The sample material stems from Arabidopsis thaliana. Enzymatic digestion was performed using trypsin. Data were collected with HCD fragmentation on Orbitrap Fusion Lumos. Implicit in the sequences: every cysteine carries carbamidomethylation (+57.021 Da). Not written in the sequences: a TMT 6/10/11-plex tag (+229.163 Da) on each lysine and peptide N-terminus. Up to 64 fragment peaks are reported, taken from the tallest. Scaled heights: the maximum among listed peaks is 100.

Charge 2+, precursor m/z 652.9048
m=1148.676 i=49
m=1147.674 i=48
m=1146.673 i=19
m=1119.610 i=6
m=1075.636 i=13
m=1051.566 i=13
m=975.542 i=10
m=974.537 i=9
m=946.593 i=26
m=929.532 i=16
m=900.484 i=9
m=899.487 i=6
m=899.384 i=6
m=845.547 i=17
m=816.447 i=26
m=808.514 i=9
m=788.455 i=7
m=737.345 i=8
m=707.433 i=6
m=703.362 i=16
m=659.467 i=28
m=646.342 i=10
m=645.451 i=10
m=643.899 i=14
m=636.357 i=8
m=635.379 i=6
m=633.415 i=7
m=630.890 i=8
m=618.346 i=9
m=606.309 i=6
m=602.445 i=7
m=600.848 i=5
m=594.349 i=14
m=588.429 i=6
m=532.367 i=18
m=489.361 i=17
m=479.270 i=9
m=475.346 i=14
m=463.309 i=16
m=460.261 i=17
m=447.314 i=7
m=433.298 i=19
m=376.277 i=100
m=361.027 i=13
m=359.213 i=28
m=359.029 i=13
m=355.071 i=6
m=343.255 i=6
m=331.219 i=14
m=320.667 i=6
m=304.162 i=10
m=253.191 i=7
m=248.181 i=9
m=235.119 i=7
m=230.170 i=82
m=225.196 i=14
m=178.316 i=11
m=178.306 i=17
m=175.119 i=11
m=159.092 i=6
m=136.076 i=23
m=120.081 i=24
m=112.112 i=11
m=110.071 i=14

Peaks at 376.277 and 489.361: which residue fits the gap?
The spacing of 113.084 matches leucine or isoleucine (L/I), whose residue mass is 113.084.

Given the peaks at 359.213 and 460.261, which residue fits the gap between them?
Gap 101.048: threonine (T), residue mass 101.048.

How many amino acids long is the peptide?
The peptide is 7 residues long.

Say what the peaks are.
y1 376.277
y2 489.361
y3 602.445
y4 659.467
y5 845.547
y6 946.593
b1 359.213
b2 460.261
b3 646.342
b4 703.362
b5 816.447
b6 929.532
a1 331.219
a3 618.346
a5 788.455
precursor-H2O++ 643.899
imm. W 159.092
whole tag 230.170

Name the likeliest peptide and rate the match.
* ETWGLLK (prob. 0.99)

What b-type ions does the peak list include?
b1, b2, b3, b4, b5 and b6.

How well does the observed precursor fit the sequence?
The error is +3.4 ppm relative to the theoretical m/z of 652.9026.

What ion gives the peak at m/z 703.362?
m/z 703.362 is b4: the first 4 residues (ETWG), charge 1+.